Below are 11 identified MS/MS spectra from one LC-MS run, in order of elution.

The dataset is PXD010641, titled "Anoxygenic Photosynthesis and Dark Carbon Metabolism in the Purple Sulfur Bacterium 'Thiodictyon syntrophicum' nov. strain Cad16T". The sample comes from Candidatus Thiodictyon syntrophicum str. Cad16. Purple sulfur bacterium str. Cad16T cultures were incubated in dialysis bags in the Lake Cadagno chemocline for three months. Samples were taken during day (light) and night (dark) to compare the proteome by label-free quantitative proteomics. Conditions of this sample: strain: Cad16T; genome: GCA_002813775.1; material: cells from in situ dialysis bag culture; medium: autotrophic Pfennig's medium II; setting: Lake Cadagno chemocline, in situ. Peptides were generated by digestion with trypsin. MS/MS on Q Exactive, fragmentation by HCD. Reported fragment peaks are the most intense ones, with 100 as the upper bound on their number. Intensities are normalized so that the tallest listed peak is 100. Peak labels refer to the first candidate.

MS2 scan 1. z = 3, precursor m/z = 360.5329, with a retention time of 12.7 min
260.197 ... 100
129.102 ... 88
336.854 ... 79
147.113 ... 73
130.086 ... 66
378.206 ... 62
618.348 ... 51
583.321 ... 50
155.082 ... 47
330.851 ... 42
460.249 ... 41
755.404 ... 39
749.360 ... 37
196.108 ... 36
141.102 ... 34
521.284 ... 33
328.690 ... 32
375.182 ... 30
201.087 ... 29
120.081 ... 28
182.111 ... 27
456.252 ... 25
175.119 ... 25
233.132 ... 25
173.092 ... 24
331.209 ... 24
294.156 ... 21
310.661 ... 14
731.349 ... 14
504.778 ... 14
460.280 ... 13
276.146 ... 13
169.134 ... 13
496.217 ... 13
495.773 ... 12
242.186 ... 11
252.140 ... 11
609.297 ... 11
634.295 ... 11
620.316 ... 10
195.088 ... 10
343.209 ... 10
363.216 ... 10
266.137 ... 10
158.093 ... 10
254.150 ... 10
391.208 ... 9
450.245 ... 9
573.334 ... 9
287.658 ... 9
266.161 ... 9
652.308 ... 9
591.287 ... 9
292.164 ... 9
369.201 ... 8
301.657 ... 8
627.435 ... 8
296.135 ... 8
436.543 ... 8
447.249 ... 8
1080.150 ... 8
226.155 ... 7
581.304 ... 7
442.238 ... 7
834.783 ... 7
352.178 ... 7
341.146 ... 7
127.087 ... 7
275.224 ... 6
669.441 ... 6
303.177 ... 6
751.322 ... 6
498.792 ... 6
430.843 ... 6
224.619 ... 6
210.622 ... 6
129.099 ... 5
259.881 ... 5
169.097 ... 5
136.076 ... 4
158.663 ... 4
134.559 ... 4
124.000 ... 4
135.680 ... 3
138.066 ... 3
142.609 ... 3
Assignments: y1 +K (147.11), y2 +L (260.20), y4 +AE (460.28), y6 +GT (618.35), y7 +H (755.40), y7^2+ (378.21), y9^2+ +GV (456.25), y10^2+ +P (504.78), y10^3+ (336.85), b2 +AP (169.10), b7 (620.32), b7^2+ (310.66), y1-18 (129.10), y1-17 (130.09), y2-18 (242.19), y7-18^2+ (369.20), y9-18^2+ (447.25), y10-18^2+ (495.77), b7-18^2+ (301.66), a2 (141.10), int(PGV) (254.15), int(GVH) (294.16), int(HGT) (296.14), int(PGVH) (391.21)
Best candidate: APGVHGTAELK
Chance of being right: 0.98
Formula: C47H78N14O15
Calculated mass: 1078.5771 Da
Mass error: -0.2 ppm
Share of listed intensity explained: 47%

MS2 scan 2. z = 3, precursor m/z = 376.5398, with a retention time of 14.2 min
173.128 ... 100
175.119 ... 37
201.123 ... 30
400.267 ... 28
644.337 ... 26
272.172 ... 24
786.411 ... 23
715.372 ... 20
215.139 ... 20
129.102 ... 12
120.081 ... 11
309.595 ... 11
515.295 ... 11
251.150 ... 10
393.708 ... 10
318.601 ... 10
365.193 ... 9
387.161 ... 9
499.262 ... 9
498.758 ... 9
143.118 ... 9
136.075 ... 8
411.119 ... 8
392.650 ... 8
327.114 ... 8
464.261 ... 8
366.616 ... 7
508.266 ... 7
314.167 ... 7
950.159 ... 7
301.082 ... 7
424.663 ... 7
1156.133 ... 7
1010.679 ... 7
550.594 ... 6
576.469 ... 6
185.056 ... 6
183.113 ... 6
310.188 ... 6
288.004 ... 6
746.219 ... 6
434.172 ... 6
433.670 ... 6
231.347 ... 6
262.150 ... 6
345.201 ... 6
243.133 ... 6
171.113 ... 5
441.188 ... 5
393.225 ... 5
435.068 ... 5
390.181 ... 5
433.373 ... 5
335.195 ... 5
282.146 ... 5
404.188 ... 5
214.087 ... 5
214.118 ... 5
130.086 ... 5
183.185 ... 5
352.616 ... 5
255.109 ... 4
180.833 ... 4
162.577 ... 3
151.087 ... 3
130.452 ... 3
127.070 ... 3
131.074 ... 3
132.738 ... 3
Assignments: y1 +R (175.12), y2 +P (272.17), y3 +K (400.27), y4 +D (515.30), y5 +E (644.34), y6 +A (715.37), y7 +A (786.41), y7^2+ (393.71), b2 +IE (243.13), y9-18^2+ (498.76), a2 (215.14), y9-18^2+ isotope (499.26)
Best candidate: IEVAAEDKPR
Chance of being right: 0.99
Formula: C48H82N14O17
Calculated mass: 1126.5982 Da
Mass error: -0.6 ppm
Share of listed intensity explained: 32%

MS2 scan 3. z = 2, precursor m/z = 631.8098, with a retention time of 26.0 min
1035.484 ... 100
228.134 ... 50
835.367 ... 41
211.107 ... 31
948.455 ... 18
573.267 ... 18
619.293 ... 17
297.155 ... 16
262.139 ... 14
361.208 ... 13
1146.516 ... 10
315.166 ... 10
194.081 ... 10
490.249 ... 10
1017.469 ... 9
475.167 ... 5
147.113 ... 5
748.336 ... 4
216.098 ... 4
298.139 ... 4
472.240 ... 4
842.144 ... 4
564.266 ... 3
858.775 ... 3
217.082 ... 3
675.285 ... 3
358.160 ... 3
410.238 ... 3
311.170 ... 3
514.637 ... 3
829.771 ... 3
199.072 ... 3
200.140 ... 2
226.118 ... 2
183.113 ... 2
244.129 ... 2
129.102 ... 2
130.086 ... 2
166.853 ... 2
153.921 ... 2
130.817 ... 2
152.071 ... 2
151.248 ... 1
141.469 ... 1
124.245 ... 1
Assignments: y1 +K (147.11), y2 +D (262.14), y3 +V (361.21), y4 +E (490.25), y5 +E (619.29), y6 +E (748.34), y7 +S (835.37), y8 +L (948.46), y9 +S (1035.48), b2 +VQ (228.13), b3 +S (315.17), y1-18 (129.10), y1-17 (130.09), y2-18 (244.13), y4-18 (472.24), y9-18 (1017.47), y10-17 (1146.52), y10-18^2+ (573.27), b2-17 (211.11), b3-18 (297.16), b3-17 (298.14), b4-18 (410.24), a2 (200.14), int(SE-18) (199.07), int(QS) (216.10), int(SE) (217.08), int(EEV) (358.16), int(SEEE) (475.17)
Best candidate: VQSLSEEEVDK
Chance of being right: 0.99
Formula: C52H87N13O23
Calculated mass: 1261.6038 Da
Mass error: +1.0 ppm
Share of listed intensity explained: 90%

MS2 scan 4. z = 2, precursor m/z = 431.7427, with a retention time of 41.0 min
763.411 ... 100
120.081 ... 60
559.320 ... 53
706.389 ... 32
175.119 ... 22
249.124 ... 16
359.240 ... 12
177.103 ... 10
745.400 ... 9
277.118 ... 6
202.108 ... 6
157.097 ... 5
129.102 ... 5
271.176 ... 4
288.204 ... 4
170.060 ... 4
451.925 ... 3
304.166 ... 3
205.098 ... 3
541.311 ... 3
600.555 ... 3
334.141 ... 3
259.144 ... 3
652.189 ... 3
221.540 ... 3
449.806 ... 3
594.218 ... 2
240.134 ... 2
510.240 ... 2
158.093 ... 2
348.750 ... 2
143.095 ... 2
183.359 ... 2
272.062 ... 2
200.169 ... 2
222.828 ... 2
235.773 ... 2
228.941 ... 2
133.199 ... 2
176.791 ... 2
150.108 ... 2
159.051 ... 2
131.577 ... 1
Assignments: y1 +R (175.12), y2 +I (288.20), y3 +A (359.24), y5 +EA (559.32), y6 +F (706.39), y7 +G (763.41), b2 +VG (157.10), b3 +F (304.17), y1-17 (158.09), y2-17 (271.18), y5-18 (541.31), y7-18 (745.40), a2 (129.10), int(GF-28) (177.10), int(GF) (205.10), int(FE-28) (249.12), int(FE) (277.12), int(GFE) (334.14), imm. F (120.08)
Best candidate: VGFEAAIR
Chance of being right: 0.99
Formula: C39H63N11O11
Calculated mass: 861.4709 Da
Mass error: -0.0 ppm
Share of listed intensity explained: 86%

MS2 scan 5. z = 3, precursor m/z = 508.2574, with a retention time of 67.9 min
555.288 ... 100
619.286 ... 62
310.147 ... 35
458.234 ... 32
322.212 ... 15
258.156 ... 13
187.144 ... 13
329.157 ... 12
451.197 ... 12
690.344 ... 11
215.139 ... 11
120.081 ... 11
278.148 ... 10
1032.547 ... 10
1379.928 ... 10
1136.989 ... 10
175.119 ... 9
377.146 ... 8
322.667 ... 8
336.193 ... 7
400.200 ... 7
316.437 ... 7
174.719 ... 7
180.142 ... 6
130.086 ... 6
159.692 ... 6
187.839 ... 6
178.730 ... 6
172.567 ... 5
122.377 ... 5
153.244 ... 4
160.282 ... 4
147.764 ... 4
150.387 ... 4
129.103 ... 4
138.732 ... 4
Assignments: y1 +R (175.12), y3 +EM(+15.99) (451.20), y5 +PA (619.29), y5^2+ (310.15), b2 +IT (215.14), b6 (690.34), y2-64 (258.16), y4-64 (458.23), y5-64 (555.29), y5-64^2+ (278.15), a2 (187.14), int(NFD) (377.15), imm. F (120.08)
Best candidate: ITVNFDLTPAEM(+15.99)R
Chance of being right: 0.90
Formula: C66H107N17O22S
Calculated mass: 1521.7497 Da
Mass error: +0.4 ppm
Share of listed intensity explained: 68%

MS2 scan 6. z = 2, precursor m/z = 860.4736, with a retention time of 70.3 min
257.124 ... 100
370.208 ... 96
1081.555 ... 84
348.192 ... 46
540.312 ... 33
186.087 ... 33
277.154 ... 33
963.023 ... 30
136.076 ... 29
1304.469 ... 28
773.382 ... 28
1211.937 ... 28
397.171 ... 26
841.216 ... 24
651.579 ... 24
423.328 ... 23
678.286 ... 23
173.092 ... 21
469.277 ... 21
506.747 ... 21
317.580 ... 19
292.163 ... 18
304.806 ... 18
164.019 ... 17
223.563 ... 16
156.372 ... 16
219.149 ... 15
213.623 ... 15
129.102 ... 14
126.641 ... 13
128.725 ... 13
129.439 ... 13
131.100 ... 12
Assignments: y10 (1081.56), b2 +NA (186.09), b3 +A (257.12), b4 +L (370.21), b5 +V (469.28), b6 +A (540.31), y1-18 (129.10)
Best candidate: NAALVAVSTGLLQSM(+15.99)TK
Chance of being right: 0.90
Formula: C73H130N20O25S
Calculated mass: 1718.9237 Da
Mass error: +5.2 ppm
Share of listed intensity explained: 40%

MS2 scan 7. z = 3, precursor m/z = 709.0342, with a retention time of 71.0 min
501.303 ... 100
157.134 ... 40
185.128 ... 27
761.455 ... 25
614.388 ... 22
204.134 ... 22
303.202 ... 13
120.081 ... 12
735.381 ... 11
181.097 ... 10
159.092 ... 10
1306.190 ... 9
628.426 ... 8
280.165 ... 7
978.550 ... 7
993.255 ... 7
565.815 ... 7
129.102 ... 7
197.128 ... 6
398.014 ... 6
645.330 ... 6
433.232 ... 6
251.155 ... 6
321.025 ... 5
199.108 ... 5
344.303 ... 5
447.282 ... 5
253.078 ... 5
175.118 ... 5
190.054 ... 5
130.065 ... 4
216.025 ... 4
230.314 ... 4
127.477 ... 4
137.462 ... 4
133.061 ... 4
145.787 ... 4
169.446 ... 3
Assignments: y2 +GK (204.13), y3 +V (303.20), y5 +PT (501.30), y5^2+ (251.16), y6 +L (614.39), y7 +F (761.46), b2 +AL (185.13), b7 (735.38), y1-18 (129.10), a2 (157.13), int(PT-18) (181.10), int(PT) (199.11), imm. F (120.08), imm. W (159.09)
Best candidate: ALINDHAWNNNTFLPTVGK
Chance of being right: 0.90
Formula: C96H145N27O28
Calculated mass: 2124.0752 Da
Mass error: +2.6 ppm
Share of listed intensity explained: 70%

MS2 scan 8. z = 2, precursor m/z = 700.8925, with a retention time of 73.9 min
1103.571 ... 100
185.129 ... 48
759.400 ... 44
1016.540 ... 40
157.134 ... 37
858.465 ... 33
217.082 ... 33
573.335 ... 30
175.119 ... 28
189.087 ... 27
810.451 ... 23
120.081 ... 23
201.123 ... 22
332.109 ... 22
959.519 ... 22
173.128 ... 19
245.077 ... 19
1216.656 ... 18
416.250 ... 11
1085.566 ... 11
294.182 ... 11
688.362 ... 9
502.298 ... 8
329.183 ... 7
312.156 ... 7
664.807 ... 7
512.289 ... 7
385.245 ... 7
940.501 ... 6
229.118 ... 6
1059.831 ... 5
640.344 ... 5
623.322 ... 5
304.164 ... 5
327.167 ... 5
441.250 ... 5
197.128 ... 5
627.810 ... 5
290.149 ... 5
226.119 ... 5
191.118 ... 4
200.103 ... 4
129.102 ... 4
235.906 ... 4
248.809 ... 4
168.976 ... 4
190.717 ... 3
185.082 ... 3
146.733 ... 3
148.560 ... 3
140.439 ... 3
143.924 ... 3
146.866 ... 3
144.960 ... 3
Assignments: y1 +R (175.12), y2 +D (290.15), y4 +VL (502.30), y5 +A (573.34), y6 +D (688.36), y7 +A (759.40), y8 +V (858.47), y9 +T (959.52), y10 +G (1016.54), y11 +S (1103.57), y12 +I (1216.66), b2 +AL (185.13), b4 +IS (385.25), y11-18 (1085.57), a2 (157.13), int(IS-28) (173.13), int(IS) (201.12), int(LD) (229.12), int(GTVA) (329.18)
Best candidate: ALISGTVADAVLDR
Chance of being right: 0.99
Formula: C60H105N17O21
Calculated mass: 1399.7671 Da
Mass error: +2.4 ppm
Share of listed intensity explained: 63%
Further peaks fit a co-eluting peptide: SEDEEGLQAFFK (2+), giving b2 (217.08), y2 (294.18), b3 (332.11), y3 (441.25), y4 (512.29), y5 (640.34), y7 (810.45)

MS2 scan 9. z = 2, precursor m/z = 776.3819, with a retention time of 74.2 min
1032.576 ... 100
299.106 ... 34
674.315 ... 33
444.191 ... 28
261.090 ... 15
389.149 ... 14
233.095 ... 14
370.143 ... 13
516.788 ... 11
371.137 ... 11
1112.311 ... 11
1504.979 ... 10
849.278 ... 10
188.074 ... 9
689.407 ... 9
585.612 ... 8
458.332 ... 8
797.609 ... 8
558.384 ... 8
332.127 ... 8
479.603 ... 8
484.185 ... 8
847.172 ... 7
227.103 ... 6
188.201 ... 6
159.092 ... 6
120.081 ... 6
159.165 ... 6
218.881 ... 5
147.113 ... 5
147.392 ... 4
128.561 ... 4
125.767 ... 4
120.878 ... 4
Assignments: y1 +K (147.11), y4 +VLV (458.33), y9 (1032.58), y9^2+ (516.79), b2 +ME (261.09), b3 +A (332.13), b4 +G (389.15), b4-18 (371.14), a2 (233.10), int(PE) (227.10), int(PESFNV) (674.32), imm. F (120.08)
Best candidate: MEAGMPESFNVLVK
Chance of being right: 0.90
Formula: C68H110N16O21S2
Calculated mass: 1550.7473 Da
Mass error: +1.3 ppm
Share of listed intensity explained: 52%

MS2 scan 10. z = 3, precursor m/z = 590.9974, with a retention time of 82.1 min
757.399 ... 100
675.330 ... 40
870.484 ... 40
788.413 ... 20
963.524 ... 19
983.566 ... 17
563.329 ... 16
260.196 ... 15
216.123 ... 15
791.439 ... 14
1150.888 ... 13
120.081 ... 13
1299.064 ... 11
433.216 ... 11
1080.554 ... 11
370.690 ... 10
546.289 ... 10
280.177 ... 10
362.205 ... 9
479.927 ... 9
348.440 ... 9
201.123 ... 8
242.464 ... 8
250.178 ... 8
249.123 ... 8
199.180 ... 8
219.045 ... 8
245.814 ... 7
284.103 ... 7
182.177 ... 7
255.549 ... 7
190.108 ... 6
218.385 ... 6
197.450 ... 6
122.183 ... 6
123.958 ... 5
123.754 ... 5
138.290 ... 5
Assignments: y2 +IK (260.20), y5 +GND (546.29), y6 +E (675.33), y7 +L (788.41), b7 (757.40), b8 +L (870.48), b9 +L (983.57), b7-17^2+ (370.69), imm. F (120.08)
Best candidate: FRLPGADLLLEGNDIK
Chance of being right: 0.90
Formula: C80H131N21O24
Calculated mass: 1769.9676 Da
Mass error: +1.6 ppm
Share of listed intensity explained: 50%

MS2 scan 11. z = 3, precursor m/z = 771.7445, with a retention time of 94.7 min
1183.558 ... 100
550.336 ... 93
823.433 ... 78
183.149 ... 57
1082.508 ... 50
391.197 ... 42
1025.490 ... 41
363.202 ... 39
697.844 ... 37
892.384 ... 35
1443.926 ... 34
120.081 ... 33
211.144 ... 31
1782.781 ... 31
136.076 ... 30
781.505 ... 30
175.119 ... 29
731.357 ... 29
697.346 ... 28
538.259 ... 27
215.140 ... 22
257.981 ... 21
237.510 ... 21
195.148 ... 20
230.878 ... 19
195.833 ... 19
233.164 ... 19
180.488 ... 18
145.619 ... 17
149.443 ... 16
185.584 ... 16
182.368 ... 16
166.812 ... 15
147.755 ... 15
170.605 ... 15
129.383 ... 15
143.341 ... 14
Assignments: y1 +R (175.12), y4 +YLV (550.34), y7 +TGD (823.43), y9 +SD (1025.49), y10 +G (1082.51), y11 +T (1183.56), y13^2+ +PI (697.35), b4 (391.20), a4 (363.20), int(LP-28) (183.15), int(LP) (211.14), int(IT) (215.14), imm. F (120.08), imm. Y (136.08), y13^2+ isotope (697.84)
Best candidate: IGGYIFVGLPITGSDTGDYLVR
Chance of being right: 0.90
Formula: C107H165N25O32
Calculated mass: 2312.2052 Da
Mass error: +2.8 ppm
Share of listed intensity explained: 61%